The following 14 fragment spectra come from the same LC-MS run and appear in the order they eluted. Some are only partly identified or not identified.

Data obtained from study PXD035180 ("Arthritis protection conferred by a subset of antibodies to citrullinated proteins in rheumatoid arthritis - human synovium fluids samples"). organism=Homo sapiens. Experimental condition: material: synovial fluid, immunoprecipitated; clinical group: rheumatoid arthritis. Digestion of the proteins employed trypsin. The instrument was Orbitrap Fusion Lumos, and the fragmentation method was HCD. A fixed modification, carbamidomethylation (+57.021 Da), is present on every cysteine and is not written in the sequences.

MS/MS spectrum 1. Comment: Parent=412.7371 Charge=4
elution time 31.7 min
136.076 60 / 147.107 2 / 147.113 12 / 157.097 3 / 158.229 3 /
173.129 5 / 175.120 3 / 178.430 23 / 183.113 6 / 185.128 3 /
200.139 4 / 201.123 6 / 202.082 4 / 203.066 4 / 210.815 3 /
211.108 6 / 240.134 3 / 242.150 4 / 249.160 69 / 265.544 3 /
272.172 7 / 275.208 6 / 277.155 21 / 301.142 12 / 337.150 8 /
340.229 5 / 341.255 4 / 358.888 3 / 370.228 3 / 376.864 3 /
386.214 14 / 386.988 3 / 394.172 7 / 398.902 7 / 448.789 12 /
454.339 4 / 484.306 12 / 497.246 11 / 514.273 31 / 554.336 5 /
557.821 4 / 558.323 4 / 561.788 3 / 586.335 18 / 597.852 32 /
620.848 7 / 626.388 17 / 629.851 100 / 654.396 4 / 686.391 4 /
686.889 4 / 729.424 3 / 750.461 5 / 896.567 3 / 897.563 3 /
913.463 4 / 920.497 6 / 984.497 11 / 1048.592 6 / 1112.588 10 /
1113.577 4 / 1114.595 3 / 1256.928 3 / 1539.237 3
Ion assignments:
y1 +K	147.113
y2 +K	275.208
y8	896.567
y8 2+	448.789
y9 2+ +A	484.306
y10 2+ +M[Oxidation]	557.821
y11 2+ +G	586.335
y12 2+ +S	629.851
y13 2+ +I	686.391
b2 +IY	277.155
y6-NH3	626.388
y11-CH4SO 2+	554.336
y12-CH4SO 2+	597.852
y12-H2O 2+	620.848
y13-CH4SO 2+	654.396
a2	249.160
internal IS-CO	173.129
internal IS-H2O	183.113
internal LA	185.128
internal AK	200.139
internal IS	201.123
imm. Y	136.076
y10 2+ M+1	558.323
y13 2+ M+1	686.889
y8 M+1	897.563
Top candidate: IYISGM[Oxidation]APRPSLAKK (99%)

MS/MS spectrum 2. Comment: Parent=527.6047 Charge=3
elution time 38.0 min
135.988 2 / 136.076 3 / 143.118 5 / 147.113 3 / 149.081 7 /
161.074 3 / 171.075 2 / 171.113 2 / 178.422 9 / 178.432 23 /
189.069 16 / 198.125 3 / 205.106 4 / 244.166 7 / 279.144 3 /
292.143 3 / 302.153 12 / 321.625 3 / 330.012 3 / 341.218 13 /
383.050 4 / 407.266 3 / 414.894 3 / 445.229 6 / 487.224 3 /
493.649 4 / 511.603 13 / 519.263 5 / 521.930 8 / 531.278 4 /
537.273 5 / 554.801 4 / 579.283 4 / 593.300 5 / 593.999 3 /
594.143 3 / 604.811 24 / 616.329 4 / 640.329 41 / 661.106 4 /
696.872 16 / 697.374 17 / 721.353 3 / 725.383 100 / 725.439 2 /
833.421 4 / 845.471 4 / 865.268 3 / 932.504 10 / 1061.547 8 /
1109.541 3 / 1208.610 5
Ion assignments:
y1 +K	147.113
y2 +P	244.166
y3 +P	341.218
y3 2+	171.113
y6 +STS	616.329
y8 +TK	845.471
y9 +S	932.504
y10 +E	1061.547
y10 2+	531.278
y11 +F	1208.610
y11 2+	604.811
y12 2+ +A	640.329
y13 2+ +L	696.872
y14 2+ +G	725.383
b2 +MG	189.069
b3 +L	302.153
a2	161.074
precursor-NH3 3+	521.930
y13 2+ M+1	697.374
Top candidate: MGLAFESTKSTSPPK (99%)

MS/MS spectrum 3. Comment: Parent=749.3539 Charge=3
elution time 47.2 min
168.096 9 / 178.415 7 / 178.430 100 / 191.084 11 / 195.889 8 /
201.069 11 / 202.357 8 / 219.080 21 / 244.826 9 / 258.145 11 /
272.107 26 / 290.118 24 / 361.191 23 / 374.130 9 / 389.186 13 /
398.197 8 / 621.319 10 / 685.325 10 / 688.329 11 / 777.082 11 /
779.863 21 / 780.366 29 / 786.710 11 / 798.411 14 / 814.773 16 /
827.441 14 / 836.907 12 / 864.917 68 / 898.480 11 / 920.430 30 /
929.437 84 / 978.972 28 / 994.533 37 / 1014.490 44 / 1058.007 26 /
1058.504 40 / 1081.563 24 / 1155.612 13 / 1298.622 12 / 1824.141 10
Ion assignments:
y6	685.325
y7 +I	798.411
y9 +PV	994.533
y10 +S	1081.563
y14 2+	779.863
y16 2+ +GI	864.917
y17 2+ +E	929.437
y18 2+ +V	978.972
y19 2+ +A	1014.490
y20 2+ +S	1058.007
b2 +MS	219.080
b3 +A	290.118
b4 +V	389.186
b7 +EGI	688.329
y17-H2O 2+	920.430
b2-H2O	201.069
b3-H2O	272.107
a2	191.084
a4	361.191
internal SAV	258.145
y14 2+ M+1	780.366
y20 2+ M+1	1058.504
Top candidate: MSAVEGICTSESPVIDHQGTK (99%)

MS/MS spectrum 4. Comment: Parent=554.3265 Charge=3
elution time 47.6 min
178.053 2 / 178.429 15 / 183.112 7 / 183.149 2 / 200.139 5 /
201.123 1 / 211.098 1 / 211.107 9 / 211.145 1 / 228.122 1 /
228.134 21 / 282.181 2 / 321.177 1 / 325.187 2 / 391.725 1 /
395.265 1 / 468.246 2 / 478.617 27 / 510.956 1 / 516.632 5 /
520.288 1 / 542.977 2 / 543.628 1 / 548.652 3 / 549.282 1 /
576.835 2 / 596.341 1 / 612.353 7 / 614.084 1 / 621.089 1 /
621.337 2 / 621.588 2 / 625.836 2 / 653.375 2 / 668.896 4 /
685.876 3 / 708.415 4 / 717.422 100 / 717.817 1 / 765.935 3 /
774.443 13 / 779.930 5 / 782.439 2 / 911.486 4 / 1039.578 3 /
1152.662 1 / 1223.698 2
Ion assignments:
y3 +SSK	321.177
y4 +F	468.246
y5 +K	596.341
y7 +SV	782.439
y7 2+	391.725
y8 +E	911.486
y9 +K	1039.578
y9 2+	520.288
y10 +L	1152.662
y10 2+	576.835
y11 +A	1223.698
y11 2+	612.353
y12 2+ +L	668.896
y13 2+ +P	717.422
y13 3+	478.617
y14 2+ +N	774.443
y14 3+	516.632
b2 +IN	228.134
b3 +P	325.187
y13-H2O 2+	708.415
y14-NH3 2+	765.935
b2-NH3	211.107
a2	200.139
precursor-NH3 3+	548.652
internal PL-CO	183.149
internal PL	211.145
internal PLA	282.181
internal PLAL	395.265
Top candidate: INPLALKESVKFSSK (99%)

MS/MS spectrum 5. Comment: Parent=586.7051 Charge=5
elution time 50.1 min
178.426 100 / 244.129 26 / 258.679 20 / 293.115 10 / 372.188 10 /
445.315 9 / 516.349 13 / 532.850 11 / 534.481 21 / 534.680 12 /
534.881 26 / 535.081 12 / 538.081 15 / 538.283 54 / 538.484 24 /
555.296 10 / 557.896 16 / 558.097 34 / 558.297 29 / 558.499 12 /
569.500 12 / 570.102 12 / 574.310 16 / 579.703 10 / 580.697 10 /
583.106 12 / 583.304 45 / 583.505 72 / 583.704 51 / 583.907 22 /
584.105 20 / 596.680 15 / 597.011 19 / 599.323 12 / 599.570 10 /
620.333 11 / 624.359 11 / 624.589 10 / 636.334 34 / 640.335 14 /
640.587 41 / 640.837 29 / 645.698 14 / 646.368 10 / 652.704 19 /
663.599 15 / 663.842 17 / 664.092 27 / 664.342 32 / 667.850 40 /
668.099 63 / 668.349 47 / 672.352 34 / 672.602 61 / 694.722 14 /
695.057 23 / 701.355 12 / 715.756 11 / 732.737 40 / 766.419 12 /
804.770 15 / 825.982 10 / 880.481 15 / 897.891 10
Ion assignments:
y4	445.315
y5 +A	516.349
y5 2+	258.679
y10 2+	532.850
y16 2+	825.982
y17 3+ +H	596.680
y18 3+ +F	645.698
y19 3+ +F	694.722
y20 3+ +N	732.737
y21 3+ +T	766.419
y24 5+ +QM[Oxidation]N	538.081
y25 5+ +V	557.896
b3 +SGV	244.129
b4 +Q	372.188
b16 2+	897.891
precursor-H2O 5+	583.106
precursor-NH3 5+	583.304
y25 5+ M+1	558.097
y25 5+ M+2	558.297
y25 5+ M+3	558.499
precursor-NH3 5+ M+1	583.505
precursor-NH3 5+ M+2	583.704
precursor-NH3 5+ M+3	583.907
y17 3+ M+1	597.011
y19 3+ M+1	695.057
Top candidate: SGVQM[Oxidation]NTNFFHESGLEAHVALKAGKLK (90%)

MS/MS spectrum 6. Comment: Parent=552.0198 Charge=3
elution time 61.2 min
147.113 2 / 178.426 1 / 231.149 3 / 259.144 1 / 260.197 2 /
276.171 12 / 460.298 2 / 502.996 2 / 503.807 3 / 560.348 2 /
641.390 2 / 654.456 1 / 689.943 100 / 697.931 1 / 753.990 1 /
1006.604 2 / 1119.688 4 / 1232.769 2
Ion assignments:
y1 +K	147.113
y2 +I	260.197
y6	654.456
y13 2+	689.943
y13 3+	460.298
y14 2+ +K	753.990
y14 3+	502.996
b2 +FK	276.171
b12 2+	641.390
b13 2+ +L	697.931
b2-NH3	259.144
Top candidate: FKPIRTGISPLALIK (90%)

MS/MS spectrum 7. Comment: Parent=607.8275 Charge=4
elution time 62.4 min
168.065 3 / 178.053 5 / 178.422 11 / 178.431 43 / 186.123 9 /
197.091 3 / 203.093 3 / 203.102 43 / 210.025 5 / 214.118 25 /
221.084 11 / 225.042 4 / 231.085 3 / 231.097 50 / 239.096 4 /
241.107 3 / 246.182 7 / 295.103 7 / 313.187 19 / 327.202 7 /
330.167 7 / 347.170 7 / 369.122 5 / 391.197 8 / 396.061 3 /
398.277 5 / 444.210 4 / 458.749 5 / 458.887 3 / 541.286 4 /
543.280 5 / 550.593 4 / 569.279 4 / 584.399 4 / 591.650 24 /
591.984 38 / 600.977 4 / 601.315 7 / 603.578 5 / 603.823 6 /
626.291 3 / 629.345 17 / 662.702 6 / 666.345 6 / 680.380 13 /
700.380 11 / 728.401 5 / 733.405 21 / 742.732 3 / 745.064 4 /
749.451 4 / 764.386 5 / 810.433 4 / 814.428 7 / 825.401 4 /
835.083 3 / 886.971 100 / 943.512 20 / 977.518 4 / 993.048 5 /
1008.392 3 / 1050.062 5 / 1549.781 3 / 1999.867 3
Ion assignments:
y2 +VK	246.182
y5 +YQE	666.345
y7 2+ +LH	458.749
y15 2+	886.971
y15 3+	591.650
y16 2+ +L	943.512
y16 3+	629.345
y17 2+ +V	993.048
y18 2+ +N	1050.062
y18 3+	700.380
y19 3+ +V	733.405
b2 +TE	231.097
b3 +V	330.167
b4 +N	444.210
b5 +V	543.280
b8 +LPG	810.433
a2	203.102
precursor-NH3 4+	603.578
internal VN-CO	186.123
internal VN	214.118
internal VNV	313.187
internal NVL	327.202
y15 3+ M+1	591.984
precursor-NH3 4+ M+1	603.823
Top candidate: TEVNVLPGAKVQFELHYQEVK (90%)

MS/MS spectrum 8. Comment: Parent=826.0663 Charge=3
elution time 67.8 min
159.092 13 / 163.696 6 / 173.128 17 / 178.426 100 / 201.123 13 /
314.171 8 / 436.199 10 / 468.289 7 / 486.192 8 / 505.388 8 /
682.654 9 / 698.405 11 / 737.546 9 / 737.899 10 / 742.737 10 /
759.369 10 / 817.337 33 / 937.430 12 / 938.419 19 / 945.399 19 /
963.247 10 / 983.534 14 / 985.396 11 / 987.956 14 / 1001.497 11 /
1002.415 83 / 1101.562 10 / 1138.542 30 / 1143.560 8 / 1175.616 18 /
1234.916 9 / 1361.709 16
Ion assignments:
y3 +TCR	436.199
y6 +SM[Oxidation]F	817.337
y7 +Q	945.399
y8 +G	1002.415
y15 2+	937.430
y16 2+ +T	987.956
y19 2+ +STL	1138.542
b2 +VT	201.123
b11	1175.616
b12 +W	1361.709
b13 2+ +L	737.899
y8-CH4SO	938.419
y8-NH3	985.396
b7-H2O	698.405
a2	173.128
imm. W	159.092
Top candidate: VTSTLTIKESDWLGQSM[Oxidation]FTCR (90%)

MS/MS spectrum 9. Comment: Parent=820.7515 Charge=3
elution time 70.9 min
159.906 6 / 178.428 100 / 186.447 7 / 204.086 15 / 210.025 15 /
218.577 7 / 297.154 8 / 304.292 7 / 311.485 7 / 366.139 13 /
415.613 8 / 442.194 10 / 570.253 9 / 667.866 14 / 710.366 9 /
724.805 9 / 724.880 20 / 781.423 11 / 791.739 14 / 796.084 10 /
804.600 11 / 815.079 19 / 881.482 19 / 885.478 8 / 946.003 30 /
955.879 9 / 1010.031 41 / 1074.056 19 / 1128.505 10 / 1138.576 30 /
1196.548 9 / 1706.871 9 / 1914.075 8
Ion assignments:
y12 2+	724.880
y13 2+ +L	781.423
y15 2+ +TV	881.482
y16 2+ +E	946.003
y17 2+ +Q	1010.031
y18 2+ +Q	1074.056
y19 2+ +E	1138.576
y20 3+ +P	791.739
b4	442.194
b5 +Q	570.253
precursor-NH3 3+	815.079
Top candidate: SPEQQETVLDGNLIIRYDVDR (90%)

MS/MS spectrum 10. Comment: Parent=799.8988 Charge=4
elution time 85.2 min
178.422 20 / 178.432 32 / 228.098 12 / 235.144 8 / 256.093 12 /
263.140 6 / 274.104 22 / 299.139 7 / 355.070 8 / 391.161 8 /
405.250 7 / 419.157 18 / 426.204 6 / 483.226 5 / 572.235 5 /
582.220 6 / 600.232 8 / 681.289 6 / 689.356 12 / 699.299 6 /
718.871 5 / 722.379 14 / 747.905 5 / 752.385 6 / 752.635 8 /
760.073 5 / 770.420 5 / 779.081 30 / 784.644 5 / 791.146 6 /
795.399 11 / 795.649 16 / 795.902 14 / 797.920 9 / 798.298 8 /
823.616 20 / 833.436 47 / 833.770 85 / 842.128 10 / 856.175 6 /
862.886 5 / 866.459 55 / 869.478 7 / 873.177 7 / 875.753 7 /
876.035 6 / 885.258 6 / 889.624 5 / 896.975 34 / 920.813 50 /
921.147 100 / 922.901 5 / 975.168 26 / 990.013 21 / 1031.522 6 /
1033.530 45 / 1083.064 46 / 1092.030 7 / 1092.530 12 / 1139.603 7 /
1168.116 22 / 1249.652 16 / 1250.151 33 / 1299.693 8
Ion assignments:
y16 2+	896.975
y17 2+ +W	990.013
y18 2+ +S	1033.530
y18 3+	689.356
y19 2+ +V	1083.064
y19 3+	722.379
y20 2+ +I	1139.603
y20 3+	760.073
y21 2+ +G	1168.116
y21 3+	779.081
y22 2+ +Y	1249.652
y22 3+	833.436
y23 3+ +V	866.459
y24 3+ +Y	920.813
y25 3+ +Y	975.168
b3 +DGT	274.104
b5 +YY	600.232
b6 +V	699.299
b3-H2O	256.093
b4-H2O	419.157
b5-H2O	582.220
b6-H2O	681.289
a5	572.235
precursor-H2O 4+	795.399
precursor-NH3 4+	795.649
internal YV-CO	235.144
internal YV	263.140
internal YYV	426.204
internal YVYG	483.226
precursor-NH3 4+ M+1	795.902
y22 3+ M+1	833.770
y24 3+ M+1	921.147
y22 2+ M+1	1250.151
Top candidate: DGTYYVYGIVSWGLECGKRPGVYTQVTK (90%)

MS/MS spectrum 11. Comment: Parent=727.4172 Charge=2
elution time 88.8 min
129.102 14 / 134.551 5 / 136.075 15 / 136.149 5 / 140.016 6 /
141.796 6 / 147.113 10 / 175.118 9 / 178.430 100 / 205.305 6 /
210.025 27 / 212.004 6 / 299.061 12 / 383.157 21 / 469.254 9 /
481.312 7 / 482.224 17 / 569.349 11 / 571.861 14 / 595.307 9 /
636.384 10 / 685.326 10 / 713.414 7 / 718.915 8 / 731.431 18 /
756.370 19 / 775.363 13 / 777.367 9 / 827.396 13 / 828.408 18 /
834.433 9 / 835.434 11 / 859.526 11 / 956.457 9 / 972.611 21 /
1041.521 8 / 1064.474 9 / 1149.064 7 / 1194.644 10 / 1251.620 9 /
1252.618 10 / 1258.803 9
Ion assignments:
y1 +K	147.113
y6	731.431
y7 +K	859.526
y8 +L	972.611
y10 2+ +AV	571.861
y11 2+ +E	636.384
b4	383.157
b5 +V	482.224
b6 +L	595.307
b11	1194.644
y1-H2O	129.102
y6-H2O	713.414
Top candidate: [Gln->pyro-Glu]-QAEAVLKTLQELK (99%)

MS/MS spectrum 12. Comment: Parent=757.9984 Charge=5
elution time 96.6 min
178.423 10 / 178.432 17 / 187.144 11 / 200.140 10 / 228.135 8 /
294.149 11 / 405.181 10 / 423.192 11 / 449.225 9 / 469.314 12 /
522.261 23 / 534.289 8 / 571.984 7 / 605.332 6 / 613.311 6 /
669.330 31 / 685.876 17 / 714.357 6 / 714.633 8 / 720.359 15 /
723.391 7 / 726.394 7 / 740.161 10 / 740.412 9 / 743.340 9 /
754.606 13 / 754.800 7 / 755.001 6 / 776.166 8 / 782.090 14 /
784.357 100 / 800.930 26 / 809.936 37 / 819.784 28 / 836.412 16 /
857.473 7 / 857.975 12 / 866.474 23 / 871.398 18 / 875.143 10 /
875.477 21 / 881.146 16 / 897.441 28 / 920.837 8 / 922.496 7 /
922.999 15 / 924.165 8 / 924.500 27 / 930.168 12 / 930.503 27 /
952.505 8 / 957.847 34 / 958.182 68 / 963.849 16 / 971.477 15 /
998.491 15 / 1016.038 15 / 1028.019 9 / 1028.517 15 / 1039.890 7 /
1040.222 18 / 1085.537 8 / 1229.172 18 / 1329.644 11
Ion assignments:
y2 +M[Oxidation]K	294.149
y3 +E	423.192
y4 +V	522.261
y5 +F	669.330
y6 +D	784.357
y7 +I	897.441
y7 2+	449.225
y8 +T	998.491
y11 +PSF	1329.644
y16 2+	971.477
y17 2+ +L	1028.019
b2 +NI	228.135
b4 +KI	469.314
b12 2+	685.876
b14 2+ +FT	809.936
b15 2+ +I	866.474
b20 3+	782.090
b21 2+ +I	1229.172
b21 3+	819.784
b23 3+ +PS	881.146
b24 3+ +F	930.168
b25 3+ +T	963.849
b27 3+ +ID	1039.890
y3-H2O	405.181
y5-CH4SO	605.332
y6-CH4SO	720.359
b14-H2O 2+	800.930
b15-H2O 2+	857.473
a2	200.140
b15-H2O 2+ M+1	857.975
b24 3+ M+1	930.503
y17 2+ M+1	1028.517
b27 3+ M+1	1040.222
Top candidate: NIKIPSRFSTPEFTILNTFHIPSFTIDFVEM[Oxidation]K (99%)

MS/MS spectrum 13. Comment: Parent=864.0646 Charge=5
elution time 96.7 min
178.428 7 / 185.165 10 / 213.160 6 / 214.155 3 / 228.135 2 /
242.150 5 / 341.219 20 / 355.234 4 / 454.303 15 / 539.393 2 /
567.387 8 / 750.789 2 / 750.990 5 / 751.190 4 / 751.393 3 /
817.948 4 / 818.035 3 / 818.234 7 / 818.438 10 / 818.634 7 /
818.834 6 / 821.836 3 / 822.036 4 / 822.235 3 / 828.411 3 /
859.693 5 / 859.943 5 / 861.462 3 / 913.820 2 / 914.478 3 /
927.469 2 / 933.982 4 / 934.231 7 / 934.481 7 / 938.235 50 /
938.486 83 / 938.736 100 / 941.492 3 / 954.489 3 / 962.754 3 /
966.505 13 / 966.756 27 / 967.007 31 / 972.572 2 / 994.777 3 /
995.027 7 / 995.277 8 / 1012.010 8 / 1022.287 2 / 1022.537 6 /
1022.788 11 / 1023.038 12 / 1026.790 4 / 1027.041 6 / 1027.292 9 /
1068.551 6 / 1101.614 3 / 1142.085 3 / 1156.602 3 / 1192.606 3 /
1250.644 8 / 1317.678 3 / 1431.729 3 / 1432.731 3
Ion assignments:
y8	972.572
y9 +E	1101.614
y11 +SE	1317.678
y12 +N	1431.729
y24 3+	913.820
y32 3+	1250.644
b2 +IV	213.160
b3 +Q	341.219
b4 +I	454.303
b5 +L	567.387
a2	185.165
a5	539.393
y12 M+1	1432.731
Top candidate: IVQILPWEQNEQVKNFVASHIANILNSEELDIQDLKK (90%)

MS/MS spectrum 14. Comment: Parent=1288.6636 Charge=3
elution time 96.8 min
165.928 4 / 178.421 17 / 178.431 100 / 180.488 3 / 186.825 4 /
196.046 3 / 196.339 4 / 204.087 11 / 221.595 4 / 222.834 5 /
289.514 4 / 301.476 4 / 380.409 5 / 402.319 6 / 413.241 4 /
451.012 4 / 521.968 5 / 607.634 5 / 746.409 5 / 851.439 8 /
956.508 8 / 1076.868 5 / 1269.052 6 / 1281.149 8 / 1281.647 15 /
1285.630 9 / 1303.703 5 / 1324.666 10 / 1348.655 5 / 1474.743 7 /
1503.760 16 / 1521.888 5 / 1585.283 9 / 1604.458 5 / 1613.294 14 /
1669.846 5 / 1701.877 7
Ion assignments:
y16	1701.877
y16 2+	851.439
y18 2+ +PL	956.508
y23 2+	1281.149
y24 2+ +S	1324.666
y27 2+ +SNV	1474.743
y30 2+ +GYG	1613.294
y31 2+ +L	1669.846
b4	413.241
b13	1303.703
y23 2+ M+1	1281.647
Top candidate: LEGLLLGYGSNVSPNQYFPLPAEGKFTEAIVDAEPK (60%)